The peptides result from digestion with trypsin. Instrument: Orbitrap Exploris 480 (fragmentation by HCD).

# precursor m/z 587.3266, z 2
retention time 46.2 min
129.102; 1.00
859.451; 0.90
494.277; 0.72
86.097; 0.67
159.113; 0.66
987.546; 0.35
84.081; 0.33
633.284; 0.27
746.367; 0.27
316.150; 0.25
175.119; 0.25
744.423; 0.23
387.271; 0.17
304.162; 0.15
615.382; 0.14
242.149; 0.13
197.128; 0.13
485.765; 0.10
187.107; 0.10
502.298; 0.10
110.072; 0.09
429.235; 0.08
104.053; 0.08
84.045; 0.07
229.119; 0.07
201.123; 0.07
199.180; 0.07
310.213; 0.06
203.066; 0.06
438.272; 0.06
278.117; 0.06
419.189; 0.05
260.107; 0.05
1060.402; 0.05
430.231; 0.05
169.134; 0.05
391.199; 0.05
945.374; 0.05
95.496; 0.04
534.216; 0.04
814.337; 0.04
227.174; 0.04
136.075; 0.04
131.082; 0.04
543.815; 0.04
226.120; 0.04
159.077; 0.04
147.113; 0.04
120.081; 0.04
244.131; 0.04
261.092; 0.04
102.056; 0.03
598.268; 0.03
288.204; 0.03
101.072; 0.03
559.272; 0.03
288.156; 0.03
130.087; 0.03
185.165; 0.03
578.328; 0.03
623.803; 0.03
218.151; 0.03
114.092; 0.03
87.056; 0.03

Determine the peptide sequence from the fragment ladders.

Charge 2+ and m/z 587.3266 put the neutral mass of the precursor at 1172.639 Da.

y series, C-terminal residue first, counted from water plus a proton (19.018):
y1 175.119: +156.101 = R
y2 288.204: +113.085 = L/I
y3 387.271: +99.067 = V
y4 502.298: +115.027 = D
y5 615.382: +113.084 = L/I
y6 744.423: +129.041 = E
y7 859.451: +115.028 = D
y8 987.546: +128.095 = K
Final y -> MH+: 186.10 = possibly S + V

b-ion ladder, read starting at the N-terminus, from a single proton (1.007):
b2 187.107: +186.100 = possibly S + V
b4 430.231: +243.124 = possibly D + K, or R + S
b5 559.272: +129.041 = E

The steps fix [186.100 Da]KDELDVLR, where a mass stands for residues that they leave open. Read L as L or I.

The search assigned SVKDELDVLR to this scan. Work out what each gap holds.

186.100 Da is SV, whose residues add up to 186.100.
Calculated mass 1172.640 Da; observed 1172.639 Da.

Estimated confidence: 99%
Interpreted peaks: 175.12: y1, 288.20: y2, 387.27: y3, 502.30: y4, 615.38: y5, 744.42: y6, 859.45: y7, 987.55: y8, 494.28: y8++, 543.82: y9++, 187.11: b2, 430.23: b4, 559.27: b5, 485.77: y8-NH3++, 159.11: a2, 578.33: parent-H2O++, 201.12: int(LD-CO), 229.12: int(LD), 244.13: int(KD), 84.05: E-H2O immonium, 84.08: K-NH3 immonium, 86.10: L/I immonium, 102.06: E immonium
Probable second peptide in the scan: SDILIVDDER (2+, m/z 587.80): 203.07: b2, 304.16: y2, 316.15: b3, 419.19: y3, 429.24: b4, 534.22: y4, 633.28: y5, 746.37: y6